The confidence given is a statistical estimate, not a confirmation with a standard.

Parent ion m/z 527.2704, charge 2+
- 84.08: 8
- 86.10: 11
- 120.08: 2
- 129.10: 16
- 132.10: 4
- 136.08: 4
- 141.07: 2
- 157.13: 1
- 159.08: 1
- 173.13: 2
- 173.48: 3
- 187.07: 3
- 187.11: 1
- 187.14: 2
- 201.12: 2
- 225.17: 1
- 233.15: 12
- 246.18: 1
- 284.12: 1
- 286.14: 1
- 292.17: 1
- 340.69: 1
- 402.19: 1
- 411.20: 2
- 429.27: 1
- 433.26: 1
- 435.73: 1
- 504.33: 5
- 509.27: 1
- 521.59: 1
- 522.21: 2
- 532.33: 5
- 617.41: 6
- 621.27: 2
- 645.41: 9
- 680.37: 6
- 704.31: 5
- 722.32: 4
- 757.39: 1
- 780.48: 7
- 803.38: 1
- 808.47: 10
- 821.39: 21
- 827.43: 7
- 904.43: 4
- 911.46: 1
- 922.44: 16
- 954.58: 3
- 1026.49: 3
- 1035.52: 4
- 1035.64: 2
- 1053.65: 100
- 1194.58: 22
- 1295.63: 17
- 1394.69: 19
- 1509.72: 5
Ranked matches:
1) KMM[Oxidation]DVTVTI, probability 50%
2) KM[Oxidation]MDVTVTI, probability 45%
Peak identities for the first candidate: 821.39 b7; 922.44 b8; 233.15 y2; 86.10 immonium L/I; 84.08 immonium K-NH3; 704.31 b6-H2O; 722.32 b6; 132.10 y1; 904.43 b8-H2O; 621.27 b5; 522.21 b4; 411.20 b7(2+); 757.39 b7-CH4SO; 803.38 b7-H2O; 402.19 b7-H2O(2+)
Another precursor seems to contribute: RLYVIYKV [z=2] - 246.18 y2; 433.26 b3; 532.33 b4; 645.41 b5; 808.47 b6

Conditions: The sample analysed here came from Homo sapiens. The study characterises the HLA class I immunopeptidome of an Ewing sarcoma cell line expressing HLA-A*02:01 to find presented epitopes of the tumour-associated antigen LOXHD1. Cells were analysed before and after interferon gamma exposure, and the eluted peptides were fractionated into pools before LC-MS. Conditions of this sample: run type: fraction series; strain: SK-N-MC expressing HLA-A*02:01; material: cells; health: Ewing sarcoma; treatment: untreated; extract: HLA class I peptides (bb7.2 immunoprecipitation); fraction: 3. These are peptides measured without any protease digest. The peptides were measured on Orbitrap Fusion.